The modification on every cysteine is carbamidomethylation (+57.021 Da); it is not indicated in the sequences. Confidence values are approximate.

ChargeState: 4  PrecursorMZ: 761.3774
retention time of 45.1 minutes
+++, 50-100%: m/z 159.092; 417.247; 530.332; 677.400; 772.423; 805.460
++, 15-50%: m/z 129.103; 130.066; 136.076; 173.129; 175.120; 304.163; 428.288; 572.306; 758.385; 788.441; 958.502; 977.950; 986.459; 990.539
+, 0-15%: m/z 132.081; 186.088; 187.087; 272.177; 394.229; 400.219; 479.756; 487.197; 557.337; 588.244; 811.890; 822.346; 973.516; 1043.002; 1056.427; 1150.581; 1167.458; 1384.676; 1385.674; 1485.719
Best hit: SLKVESGAWIGYEHTSFCGQQFILER
Match confidence: 0.99
Competing matches: none close
PTMs: only the fixed ones
Elemental formula: C137H204N36O41S
Monoisotopic mass: 3041.4705 Da
Error: +3.3 ppm
Intensity explained: 83%
Bond coverage: 16 of 25
Protein's organism: Homo sapiens
Measured neutral mass: 3041.480 Da
Order not shown by the fragments: S1-V4, S6-A8, G11-E13, S16-F17, G19-Q20
Peak annotations: {"immonium Y": 136.076, "immonium W": 159.092, "a2": 173.129, "y1": 175.120, "internal GQ": 186.088, "y2": 304.163, "y6-H2O²⁺": 394.229, "y3-NH3": 400.219, "y3": 417.247, "b4": 428.288, "b9²⁺": 479.756, "internal GYEH": 487.197, "y4": 530.332, "b5": 557.337, "y5": 677.400, "b8": 772.423, "y6-NH3": 788.441, "y6": 805.460, "y13²⁺": 811.890, "b9": 958.502, "y8-NH3": 973.516, "y16-NH3²⁺": 977.950, "y16²⁺": 986.459, "y8": 990.539, "y17²⁺": 1043.002, "y9": 1150.581, "y11": 1384.676, "y11 iso1": 1385.674, "y12": 1485.719}

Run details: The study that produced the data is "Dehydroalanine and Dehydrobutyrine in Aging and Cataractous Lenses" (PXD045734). The sample comes from Homo sapiens. Conditions of this sample: material: lens fiber cells; extract: urea-insoluble fraction; lens region: outer nucleus. The enzyme used for digestion was trypsin. Note that the data were acquired on Q Exactive with HCD fragmentation.